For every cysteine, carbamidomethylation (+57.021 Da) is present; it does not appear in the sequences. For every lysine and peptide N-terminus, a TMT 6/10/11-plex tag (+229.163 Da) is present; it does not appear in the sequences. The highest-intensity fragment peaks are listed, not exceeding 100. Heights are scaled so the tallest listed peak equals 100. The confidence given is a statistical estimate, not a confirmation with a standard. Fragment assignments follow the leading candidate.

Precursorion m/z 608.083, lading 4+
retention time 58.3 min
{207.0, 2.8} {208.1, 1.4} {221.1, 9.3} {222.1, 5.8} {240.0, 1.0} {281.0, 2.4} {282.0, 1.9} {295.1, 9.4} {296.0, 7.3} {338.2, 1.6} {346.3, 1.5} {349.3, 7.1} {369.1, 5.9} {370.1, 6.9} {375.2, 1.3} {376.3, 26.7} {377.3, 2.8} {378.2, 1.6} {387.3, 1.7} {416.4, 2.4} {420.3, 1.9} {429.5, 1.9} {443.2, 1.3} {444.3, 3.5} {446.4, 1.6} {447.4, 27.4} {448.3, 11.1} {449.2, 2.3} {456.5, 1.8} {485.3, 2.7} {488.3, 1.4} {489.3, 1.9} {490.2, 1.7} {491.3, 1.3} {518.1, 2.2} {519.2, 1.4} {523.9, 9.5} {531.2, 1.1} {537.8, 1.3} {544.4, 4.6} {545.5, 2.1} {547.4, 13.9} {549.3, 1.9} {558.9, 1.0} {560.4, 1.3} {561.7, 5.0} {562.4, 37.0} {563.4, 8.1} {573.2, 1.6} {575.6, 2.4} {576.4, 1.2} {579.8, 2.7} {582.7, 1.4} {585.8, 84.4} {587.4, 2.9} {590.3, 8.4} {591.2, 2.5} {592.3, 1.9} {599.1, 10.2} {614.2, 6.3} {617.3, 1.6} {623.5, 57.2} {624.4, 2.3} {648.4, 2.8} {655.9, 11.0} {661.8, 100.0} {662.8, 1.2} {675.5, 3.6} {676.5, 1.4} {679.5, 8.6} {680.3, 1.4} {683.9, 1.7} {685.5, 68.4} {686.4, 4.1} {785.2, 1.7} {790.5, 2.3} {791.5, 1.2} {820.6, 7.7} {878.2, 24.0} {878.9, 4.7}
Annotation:
661.8 → b14+++
585.8 → b12+++
685.5 → b15+++
623.5 → b13+++
562.4 → y3
447.4 → y2
376.3 → y1
878.2 → b12++
547.4 → b11+++
448.3 → y2 isotope
599.1 → b6++
563.4 → y3 isotope
820.6 → b11++
544.4 → y3-H2O
675.5 → y4
587.4 → b1
377.3 → y1 isotope
648.4 → b7++
416.4 → b3++
790.5 → y5
676.5 → y4 isotope
791.5 → y5 isotope
Top candidate: KEDEHVVASDADLDAK (99%)
PTMs: only the fixed ones | Elemental formula: C96[13C]12H176N23[15N]3O36 | Monoisotopic mass: 2428.3054 Da | Explained intensity: 73% | Backbone bonds with an ion: 9 of 15 | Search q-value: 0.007 | Protein's organism: Homo sapiens

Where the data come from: Origin (species): Homo sapiens. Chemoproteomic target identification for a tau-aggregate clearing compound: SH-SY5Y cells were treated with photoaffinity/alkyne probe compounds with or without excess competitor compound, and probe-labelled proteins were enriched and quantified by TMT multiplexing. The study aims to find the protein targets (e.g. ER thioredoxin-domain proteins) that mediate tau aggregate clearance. The sample: strain: SH-SY5Y; material: cell lysate; extract: streptavidin enrichment of probe-labelled proteins. Enzyme used for proteolysis: trypsin. Precursors were fragmented using CID; instrument: Orbitrap Fusion Lumos. Fragment masses are of low resolution, good to about 0.5 m/z.